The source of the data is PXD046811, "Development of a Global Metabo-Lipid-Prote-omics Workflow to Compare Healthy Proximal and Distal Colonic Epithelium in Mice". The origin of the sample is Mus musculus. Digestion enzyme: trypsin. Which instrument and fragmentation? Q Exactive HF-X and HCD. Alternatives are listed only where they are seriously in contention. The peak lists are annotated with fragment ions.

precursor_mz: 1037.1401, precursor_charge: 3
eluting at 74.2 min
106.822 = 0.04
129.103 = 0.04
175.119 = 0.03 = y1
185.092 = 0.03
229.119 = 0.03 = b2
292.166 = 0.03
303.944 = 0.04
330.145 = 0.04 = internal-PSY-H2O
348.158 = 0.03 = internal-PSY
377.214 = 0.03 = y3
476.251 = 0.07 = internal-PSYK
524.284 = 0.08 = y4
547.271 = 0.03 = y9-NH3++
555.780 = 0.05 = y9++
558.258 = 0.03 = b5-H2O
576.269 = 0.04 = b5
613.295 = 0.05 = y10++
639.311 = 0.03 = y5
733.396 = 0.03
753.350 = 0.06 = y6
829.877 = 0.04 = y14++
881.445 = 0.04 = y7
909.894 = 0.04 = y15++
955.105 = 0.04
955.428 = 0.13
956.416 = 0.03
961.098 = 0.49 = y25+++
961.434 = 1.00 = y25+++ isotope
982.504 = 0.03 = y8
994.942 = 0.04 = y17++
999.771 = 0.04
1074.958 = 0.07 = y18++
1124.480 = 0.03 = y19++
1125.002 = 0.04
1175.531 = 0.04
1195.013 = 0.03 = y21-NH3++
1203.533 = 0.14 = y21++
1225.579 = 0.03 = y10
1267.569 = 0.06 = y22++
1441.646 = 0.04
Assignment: LDPSYKGTVC(+57.02)GLC(+57.02)GNFDDQTKNDFTTR
How sure: very high
Modifications: carbamidomethylation on C10 and carbamidomethylation on C13; Molecular formula: C131H201N37O47S2; Share of listed intensity explained: 82%; Bond coverage: 17 of 26; Residues the ladder does not order: L1-D2, P3-Y5, G7-T8, G11-L12, G14-D17